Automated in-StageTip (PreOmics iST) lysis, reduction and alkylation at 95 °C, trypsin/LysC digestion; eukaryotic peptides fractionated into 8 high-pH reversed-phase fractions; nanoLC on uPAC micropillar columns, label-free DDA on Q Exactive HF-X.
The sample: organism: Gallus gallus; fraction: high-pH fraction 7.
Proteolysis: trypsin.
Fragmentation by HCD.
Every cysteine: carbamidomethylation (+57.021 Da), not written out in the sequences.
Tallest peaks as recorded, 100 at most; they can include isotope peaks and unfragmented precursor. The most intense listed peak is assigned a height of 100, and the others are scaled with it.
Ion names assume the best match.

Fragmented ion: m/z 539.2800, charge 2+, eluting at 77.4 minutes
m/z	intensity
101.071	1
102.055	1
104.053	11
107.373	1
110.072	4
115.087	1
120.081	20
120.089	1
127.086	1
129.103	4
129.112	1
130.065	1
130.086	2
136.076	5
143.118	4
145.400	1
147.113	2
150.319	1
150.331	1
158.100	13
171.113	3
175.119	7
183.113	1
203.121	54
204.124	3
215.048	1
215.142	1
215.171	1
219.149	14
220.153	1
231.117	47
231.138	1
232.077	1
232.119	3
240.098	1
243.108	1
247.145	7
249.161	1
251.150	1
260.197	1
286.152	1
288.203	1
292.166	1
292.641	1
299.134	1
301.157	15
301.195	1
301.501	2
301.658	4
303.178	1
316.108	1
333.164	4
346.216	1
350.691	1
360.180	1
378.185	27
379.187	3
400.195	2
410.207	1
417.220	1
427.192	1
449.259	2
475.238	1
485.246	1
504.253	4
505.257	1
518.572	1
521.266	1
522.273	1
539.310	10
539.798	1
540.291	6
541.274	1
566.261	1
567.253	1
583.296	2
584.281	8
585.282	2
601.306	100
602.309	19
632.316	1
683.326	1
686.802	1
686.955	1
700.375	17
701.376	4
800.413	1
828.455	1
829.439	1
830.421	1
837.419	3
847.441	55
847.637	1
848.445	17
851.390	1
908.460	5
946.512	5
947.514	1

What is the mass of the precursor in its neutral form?
Take the m/z, subtract 1.00728, multiply what remains by 2, and you get 1076.545 Da.

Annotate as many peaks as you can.
101.071 [immonium Q]; 104.053 [immonium M]; 120.081 [immonium F]; 175.119 [y1]; 203.121 [a2]; 204.124 [a2 13C]; 219.149 [int VF-CO]; 220.153 [int VF-CO 13C]; 231.117 [b2]; 232.119 [b2 13C]; 243.108 [int NQ]; 247.145 [int VF]; 286.152 [y2-NH3]; 292.641 [y5-NH3++]; 299.134 [int PSN]; 301.157 [y5++]; 301.658 [y5++ 13C]; 303.178 [y2]; 350.691 [y6++]; 378.185 [b3]; 379.187 [b3 13C]; 400.195 [y3-NH3]; 417.220 [y3]; 427.192 [int PSNQ]; 504.253 [y4]; 505.257 [y4 13C]; 583.296 [y5-H2O]; 584.281 [y5-NH3]; 585.282 [y5-NH3 13C]; 601.306 [y5]; 602.309 [y5 13C]; 700.375 [y6]; 701.376 [y6 13C]; 829.439 [y7-H2O]; 830.421 [y7-NH3]; 847.441 [y7]; 848.445 [y7 13C]; 946.512 [y8]; 947.514 [y8 13C]

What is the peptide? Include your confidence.
MVFVPSNQR - 99%

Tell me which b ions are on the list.
b2 and b3.

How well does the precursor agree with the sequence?
From the calculated m/z, 539.2791, an error of +1.6 ppm follows.

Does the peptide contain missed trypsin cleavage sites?
Zero missed sites.